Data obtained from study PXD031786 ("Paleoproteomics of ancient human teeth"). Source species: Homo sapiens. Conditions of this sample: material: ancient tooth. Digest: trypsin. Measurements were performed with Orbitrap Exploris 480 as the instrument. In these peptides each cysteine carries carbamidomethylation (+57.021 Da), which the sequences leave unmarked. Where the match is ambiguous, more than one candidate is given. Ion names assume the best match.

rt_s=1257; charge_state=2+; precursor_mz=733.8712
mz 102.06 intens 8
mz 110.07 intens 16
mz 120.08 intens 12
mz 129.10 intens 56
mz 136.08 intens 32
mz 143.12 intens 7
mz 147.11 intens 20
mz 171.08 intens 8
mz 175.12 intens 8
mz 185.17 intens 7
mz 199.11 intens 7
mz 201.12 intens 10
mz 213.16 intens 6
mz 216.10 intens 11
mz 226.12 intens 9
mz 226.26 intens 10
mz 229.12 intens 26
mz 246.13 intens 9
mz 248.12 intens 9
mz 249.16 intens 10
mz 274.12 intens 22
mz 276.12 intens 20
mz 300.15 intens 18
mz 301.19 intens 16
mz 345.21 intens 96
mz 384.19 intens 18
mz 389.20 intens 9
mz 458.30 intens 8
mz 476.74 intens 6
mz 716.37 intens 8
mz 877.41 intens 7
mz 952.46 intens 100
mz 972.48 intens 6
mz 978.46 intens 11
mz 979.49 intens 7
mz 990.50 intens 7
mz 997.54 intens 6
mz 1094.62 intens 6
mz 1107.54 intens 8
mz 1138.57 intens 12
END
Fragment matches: {"952.46": "y10+", "1138.57": "b13+", "216.10": "b3+", "175.12": "y1+", "476.74": "y10++"}
Peptide: TGGISVPGPMGPSGPR, 0.55; else none of these, 0.45
Precursor neutral mass: 1465.728 Da